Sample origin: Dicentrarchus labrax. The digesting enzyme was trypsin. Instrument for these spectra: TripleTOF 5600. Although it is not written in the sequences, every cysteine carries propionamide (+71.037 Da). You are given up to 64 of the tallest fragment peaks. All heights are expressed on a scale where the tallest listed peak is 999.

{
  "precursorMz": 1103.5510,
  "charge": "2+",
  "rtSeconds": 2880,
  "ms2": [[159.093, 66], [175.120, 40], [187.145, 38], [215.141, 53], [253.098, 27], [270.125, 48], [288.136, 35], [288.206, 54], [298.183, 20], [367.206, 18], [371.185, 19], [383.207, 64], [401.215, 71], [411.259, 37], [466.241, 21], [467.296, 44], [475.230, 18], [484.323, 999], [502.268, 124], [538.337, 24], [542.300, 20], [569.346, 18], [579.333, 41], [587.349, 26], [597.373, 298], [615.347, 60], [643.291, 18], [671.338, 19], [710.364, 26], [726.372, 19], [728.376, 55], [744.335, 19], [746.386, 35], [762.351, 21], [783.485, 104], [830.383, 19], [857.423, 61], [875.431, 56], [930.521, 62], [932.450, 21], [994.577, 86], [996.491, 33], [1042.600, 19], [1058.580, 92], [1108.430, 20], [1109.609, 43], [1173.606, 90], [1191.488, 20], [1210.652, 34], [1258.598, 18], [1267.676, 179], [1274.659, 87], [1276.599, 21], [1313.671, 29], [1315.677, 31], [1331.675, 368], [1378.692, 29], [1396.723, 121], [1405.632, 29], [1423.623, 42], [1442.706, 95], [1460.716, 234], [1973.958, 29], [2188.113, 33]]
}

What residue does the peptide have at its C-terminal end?
Arginine, i.e. R.

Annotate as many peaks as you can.
ion	m/z
y(1)	175.120
y(2)	288.206
y(4)	484.323
y(6)	783.485
y(7)	930.521
y(8)	1058.580
y(9)	1173.606
y(10)	1274.659
y(11)	1331.675
y(12)	1460.716
y(16)(2+)	996.491
b(2)	215.141
b(3)	401.215
b(4)	502.268
b(5)	615.347
b(6)	746.386
b(7)	875.431
b(8)	932.450
b(11)	1276.599
b(12)	1423.623
y(4)-NH3	467.296
y(8)-CH4SO	994.577
y(9)-CH4SO	1109.609
y(10)-CH4SO	1210.652
y(11)-CH4SO	1267.676
y(11)-H2O	1313.671
y(12)-CH4SO	1396.723
y(12)-H2O	1442.706
y(16)-H2O	1973.958
b(3)-H2O	383.207
b(6)-H2O	728.376
b(7)-H2O	857.423
a(2)	187.145
WT-H2O internal	270.125
WT internal	288.136
immonium W	159.093

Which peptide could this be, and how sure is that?
* TLWTIMEGTDQM[+15.9949]WLPVIR (confidence 99%)

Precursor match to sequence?
Calculation gives m/z 1103.5554, hence an error of -4.0 ppm.

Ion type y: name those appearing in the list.
y1, y2, y4, y6, y7, y8, y9, y10, y11, y12 and y16.

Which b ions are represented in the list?
b2, b3, b4, b5, b6, b7, b8, b11 and b12.

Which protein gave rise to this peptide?
Phosphoglycerate mutase (pgam2, A0A8P4GI10), residues 67 to 84.